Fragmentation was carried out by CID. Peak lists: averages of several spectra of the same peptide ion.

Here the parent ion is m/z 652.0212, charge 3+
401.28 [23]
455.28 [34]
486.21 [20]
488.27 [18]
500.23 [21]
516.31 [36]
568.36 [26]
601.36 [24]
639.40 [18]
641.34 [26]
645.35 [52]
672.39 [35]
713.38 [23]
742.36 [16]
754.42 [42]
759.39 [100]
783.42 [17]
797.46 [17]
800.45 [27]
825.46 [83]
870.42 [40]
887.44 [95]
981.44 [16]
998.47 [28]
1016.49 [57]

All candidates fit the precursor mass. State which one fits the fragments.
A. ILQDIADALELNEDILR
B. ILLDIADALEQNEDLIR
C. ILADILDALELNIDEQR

Best fit: B
A count of matched b and y ions gives 5 for A, 11 for B and 5 for C.

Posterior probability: 0.99
Fragment matches:
759.39: y6
887.44: y7
825.46: b8
1016.49: y8
645.35: y5
754.42: b7
870.42: y7-NH3
516.31: y4
455.28: b4
998.47: y8-H2O
568.36: b5
401.28: y3
500.23: y8-NH3^2+
639.40: b6
797.46: a8
742.36: y6-NH3